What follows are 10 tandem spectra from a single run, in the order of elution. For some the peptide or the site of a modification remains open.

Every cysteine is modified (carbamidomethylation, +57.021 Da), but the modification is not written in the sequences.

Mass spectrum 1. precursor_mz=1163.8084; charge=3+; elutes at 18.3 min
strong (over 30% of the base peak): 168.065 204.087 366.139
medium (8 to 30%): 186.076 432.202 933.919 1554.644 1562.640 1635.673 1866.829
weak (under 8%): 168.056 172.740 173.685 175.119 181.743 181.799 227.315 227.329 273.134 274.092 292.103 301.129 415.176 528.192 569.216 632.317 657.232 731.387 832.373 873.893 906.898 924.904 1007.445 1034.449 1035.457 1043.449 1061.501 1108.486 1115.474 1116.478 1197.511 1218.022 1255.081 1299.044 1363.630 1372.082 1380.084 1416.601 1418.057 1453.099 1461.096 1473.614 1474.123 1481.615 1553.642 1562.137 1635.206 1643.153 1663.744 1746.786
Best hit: HYTNSSQDVTVPCR plus an N-glycan near 1826 Da; its composition is open, highly likely, 90%
Interpreted peaks:
175.119: y1
432.202: y3
632.317: y5
731.387: y6
1061.501: y9
1363.630: y12
301.129: b2
415.176: y3-NH3
1115.474: b10-H2O
273.134: a2
168.065: HexNAc-2H2O
186.076: HexNAc-H2O
204.087: HexNAc
366.139: HexHexNAc
528.192: Hex2HexNAc
832.373: Y0(2+)
933.919: Y1(2+)
1035.457: Y2(2+)
1197.511: Y4(2+)
1663.744: Y0
1866.829: Y1

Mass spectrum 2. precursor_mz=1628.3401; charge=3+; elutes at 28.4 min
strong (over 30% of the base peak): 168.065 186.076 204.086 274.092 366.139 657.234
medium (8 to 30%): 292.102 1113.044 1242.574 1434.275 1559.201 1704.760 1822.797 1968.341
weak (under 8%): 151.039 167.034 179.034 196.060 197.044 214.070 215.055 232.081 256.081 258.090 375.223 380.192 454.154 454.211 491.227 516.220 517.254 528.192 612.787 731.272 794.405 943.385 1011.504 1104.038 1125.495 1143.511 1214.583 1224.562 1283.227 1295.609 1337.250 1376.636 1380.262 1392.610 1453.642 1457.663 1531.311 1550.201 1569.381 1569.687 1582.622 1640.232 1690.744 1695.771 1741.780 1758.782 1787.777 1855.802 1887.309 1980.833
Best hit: ELHHLQEQN(+2861.00)VSNAFLDK, highly likely, 90%
Interpreted peaks:
375.223: y3
794.405: y7
380.192: b3
517.254: b4
168.065: HexNAc-2H2O
186.076: HexNAc-H2O
204.086: HexNAc
274.092: NeuAc-H2O
292.102: NeuAc
366.139: HexHexNAc
528.192: Hex2HexNAc
657.234: HexHexNAcNeuAc
1011.504: Y0(2+)
1113.044: Y1(2+)
1214.583: Y2(2+)
1295.609: Y3(2+)
1376.636: Y4(2+)
1457.663: Y5(2+)

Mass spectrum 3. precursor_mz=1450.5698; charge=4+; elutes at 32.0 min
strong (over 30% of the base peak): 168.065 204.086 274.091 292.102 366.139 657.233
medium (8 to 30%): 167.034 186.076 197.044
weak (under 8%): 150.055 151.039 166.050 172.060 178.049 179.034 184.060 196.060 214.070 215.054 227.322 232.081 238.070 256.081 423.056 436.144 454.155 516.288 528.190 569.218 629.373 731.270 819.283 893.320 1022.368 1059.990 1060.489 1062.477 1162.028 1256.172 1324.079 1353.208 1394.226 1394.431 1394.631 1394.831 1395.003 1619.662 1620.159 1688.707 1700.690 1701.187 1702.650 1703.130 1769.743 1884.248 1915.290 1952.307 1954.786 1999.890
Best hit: unassigned

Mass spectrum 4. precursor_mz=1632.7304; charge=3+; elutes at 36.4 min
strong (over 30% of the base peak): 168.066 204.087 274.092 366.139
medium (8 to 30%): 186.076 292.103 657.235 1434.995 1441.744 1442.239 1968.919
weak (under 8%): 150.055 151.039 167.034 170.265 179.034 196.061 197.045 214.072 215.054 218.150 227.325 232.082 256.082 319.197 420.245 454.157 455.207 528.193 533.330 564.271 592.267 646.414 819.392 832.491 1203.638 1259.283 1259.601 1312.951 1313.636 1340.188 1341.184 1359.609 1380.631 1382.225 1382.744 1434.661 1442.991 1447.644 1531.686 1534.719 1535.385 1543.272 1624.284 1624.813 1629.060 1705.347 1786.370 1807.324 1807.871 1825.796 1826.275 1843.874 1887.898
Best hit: MVSHHNLTTGATLINEQWLLTTAK, glycosylated (about 2216 Da of glycan, composition uncertain), taking the precursor as the M+1 isotope peak, highly likely, 90%
Interpreted peaks:
218.150: y2
319.197: y3
420.245: y4
533.330: y5
646.414: y6
832.491: y7
1203.638: y10
455.207: b4
592.267: b5
819.392: b7
564.271: a5
168.066: HexNAc-2H2O
186.076: HexNAc-H2O
204.087: HexNAc
366.139: HexHexNAc
528.193: Hex2HexNAc
1340.188: Y0(2+)
1441.744: Y1(2+)
1543.272: Y2(2+)
1705.347: Y4(2+)
1786.370: Y5(2+)
1442.239: Y1(2+) isotope

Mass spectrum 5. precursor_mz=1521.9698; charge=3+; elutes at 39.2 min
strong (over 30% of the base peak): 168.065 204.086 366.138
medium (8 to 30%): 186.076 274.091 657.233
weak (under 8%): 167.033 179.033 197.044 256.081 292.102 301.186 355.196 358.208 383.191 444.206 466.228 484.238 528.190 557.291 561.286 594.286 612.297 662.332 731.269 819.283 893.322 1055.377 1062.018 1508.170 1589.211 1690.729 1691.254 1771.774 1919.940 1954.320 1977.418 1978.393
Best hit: SVQEIQATFFYFTPN(+2643.94)K, highly likely, 90%
Interpreted peaks:
358.208: y3
444.206: b4
557.291: b5
168.065: HexNAc-2H2O
186.076: HexNAc-H2O
204.086: HexNAc
274.091: NeuAc-H2O
292.102: NeuAc
366.138: HexHexNAc
528.190: Hex2HexNAc
657.233: HexHexNAcNeuAc
1062.018: Y1(2+)
1919.940: Y0

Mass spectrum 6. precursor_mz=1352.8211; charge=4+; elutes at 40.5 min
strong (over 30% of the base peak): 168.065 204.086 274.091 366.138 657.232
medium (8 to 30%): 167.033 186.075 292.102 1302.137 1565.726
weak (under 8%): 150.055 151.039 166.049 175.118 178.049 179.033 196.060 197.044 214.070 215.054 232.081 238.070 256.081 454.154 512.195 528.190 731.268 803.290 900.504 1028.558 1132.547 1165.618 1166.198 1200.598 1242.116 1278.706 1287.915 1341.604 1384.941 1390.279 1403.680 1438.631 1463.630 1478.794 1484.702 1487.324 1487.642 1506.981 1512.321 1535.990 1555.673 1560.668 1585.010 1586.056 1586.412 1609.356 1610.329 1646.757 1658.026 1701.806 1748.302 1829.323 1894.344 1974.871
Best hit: FN(+3007.06)LTETSEAEIHQSFQHLLR at M+1, highly likely, 90%
Interpreted peaks:
175.118: y1
900.504: y7
1028.558: y8
1165.618: y9
1278.706: y10
1478.794: y12
168.065: HexNAc-2H2O
186.075: HexNAc-H2O
204.086: HexNAc
274.091: NeuAc-H2O
292.102: NeuAc
366.138: HexHexNAc
512.195: HexHexNAcFuc
528.190: Hex2HexNAc
657.232: HexHexNAcNeuAc
1200.598: Y0(2+)
1302.137: Y1(2+)
1403.680: Y2(2+)
1484.702: Y3(2+)
1565.726: Y4(2+)
1646.757: Y5(2+)

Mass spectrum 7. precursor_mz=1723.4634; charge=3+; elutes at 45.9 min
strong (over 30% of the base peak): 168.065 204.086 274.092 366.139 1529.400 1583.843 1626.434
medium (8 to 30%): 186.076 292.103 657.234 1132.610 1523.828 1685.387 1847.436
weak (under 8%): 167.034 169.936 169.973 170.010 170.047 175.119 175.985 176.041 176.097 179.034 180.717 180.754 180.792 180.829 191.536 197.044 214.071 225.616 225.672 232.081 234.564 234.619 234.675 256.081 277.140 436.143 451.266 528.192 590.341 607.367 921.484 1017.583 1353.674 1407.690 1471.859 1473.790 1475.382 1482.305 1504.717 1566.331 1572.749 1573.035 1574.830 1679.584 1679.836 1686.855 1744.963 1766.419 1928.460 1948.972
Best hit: LSLHRPALEDLLLGSEAN(+2204.77)LTCTLTGLR, highly likely, 90%
Interpreted peaks:
175.119: y1
921.484: y8
451.266: b4
607.367: b5
1017.583: b9
1132.610: b10
1471.859: b13
1744.963: b16
590.341: b5-NH3
168.065: HexNAc-2H2O
186.076: HexNAc-H2O
204.086: HexNAc
274.092: NeuAc-H2O
292.103: NeuAc
366.139: HexHexNAc
528.192: Hex2HexNAc
657.234: HexHexNAcNeuAc
1482.305: Y0(2+)
1583.843: Y1(2+)
1685.387: Y2(2+)
1766.419: Y3(2+)
1847.436: Y4(2+)
1928.460: Y5(2+)

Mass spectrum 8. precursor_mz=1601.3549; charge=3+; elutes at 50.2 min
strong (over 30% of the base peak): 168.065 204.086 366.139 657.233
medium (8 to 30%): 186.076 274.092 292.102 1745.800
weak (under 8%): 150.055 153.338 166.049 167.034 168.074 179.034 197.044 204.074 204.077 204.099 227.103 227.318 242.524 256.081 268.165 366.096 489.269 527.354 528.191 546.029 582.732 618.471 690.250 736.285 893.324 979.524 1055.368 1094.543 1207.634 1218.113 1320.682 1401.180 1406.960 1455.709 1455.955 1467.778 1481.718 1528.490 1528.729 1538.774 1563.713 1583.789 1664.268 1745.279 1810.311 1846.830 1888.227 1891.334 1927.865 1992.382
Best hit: AFITN(+2569.90)FSMIIDGMTYPGIIK, highly likely, 90%
Interpreted peaks:
527.354: y5
979.524: y9
1094.543: y10
1207.634: y11
1538.774: y14
168.065: HexNAc-2H2O
186.076: HexNAc-H2O
204.086: HexNAc
274.092: NeuAc-H2O
292.102: NeuAc
366.139: HexHexNAc
528.191: Hex2HexNAc
657.233: HexHexNAcNeuAc
1218.113: Y1(2+)
1481.718: Y4(2+)
268.165: int. PGI

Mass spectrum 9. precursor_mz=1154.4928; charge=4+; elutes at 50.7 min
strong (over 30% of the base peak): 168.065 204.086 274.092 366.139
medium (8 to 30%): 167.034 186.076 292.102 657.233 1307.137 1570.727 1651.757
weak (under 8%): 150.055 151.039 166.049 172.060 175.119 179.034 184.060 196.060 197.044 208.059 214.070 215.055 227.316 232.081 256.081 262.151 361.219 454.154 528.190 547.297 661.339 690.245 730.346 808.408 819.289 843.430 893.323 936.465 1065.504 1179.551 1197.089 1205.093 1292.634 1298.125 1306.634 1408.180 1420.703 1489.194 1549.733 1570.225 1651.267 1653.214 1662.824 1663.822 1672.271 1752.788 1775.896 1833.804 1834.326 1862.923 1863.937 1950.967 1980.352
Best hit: MLN(+2204.77)TSSLLEQLNEQFNWVSR at M+1, highly likely, 90%
Interpreted peaks:
175.119: y1
262.151: y2
361.219: y3
547.297: y4
661.339: y5
808.408: y6
936.465: y7
1065.504: y8
1179.551: y9
1292.634: y10
1420.703: y11
1549.733: y12
1662.824: y13
1775.896: y14
730.346: b7-NH3
843.430: b8-NH3
168.065: HexNAc-2H2O
186.076: HexNAc-H2O
204.086: HexNAc
274.092: NeuAc-H2O
292.102: NeuAc
366.139: HexHexNAc
528.190: Hex2HexNAc
657.233: HexHexNAcNeuAc
1205.093: Y0(2+)
1306.634: Y1(2+)
1408.180: Y2(2+)
1489.194: Y3(2+)
1570.225: Y4(2+)
1651.267: Y5(2+)
1307.137: Y1(2+) isotope
1570.727: Y4(2+) isotope
1651.757: Y5(2+) isotope
1663.822: y13 isotope

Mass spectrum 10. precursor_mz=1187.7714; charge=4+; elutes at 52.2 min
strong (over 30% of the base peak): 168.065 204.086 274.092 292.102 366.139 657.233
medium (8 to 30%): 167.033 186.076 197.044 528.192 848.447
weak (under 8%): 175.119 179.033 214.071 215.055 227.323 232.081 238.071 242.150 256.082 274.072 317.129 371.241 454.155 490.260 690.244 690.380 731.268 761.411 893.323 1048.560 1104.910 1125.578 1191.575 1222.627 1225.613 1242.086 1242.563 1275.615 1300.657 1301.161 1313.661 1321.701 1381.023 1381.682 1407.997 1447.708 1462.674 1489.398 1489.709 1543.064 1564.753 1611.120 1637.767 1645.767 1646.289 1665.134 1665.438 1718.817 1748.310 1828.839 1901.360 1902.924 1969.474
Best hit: none found

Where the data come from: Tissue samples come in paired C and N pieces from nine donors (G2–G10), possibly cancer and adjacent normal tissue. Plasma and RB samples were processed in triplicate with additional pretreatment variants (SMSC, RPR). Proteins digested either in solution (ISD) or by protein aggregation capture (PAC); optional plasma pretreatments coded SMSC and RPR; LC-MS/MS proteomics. Experimental condition: material: plasma. Proteolysis was carried out with trypsin. Fragmentation type: HCD.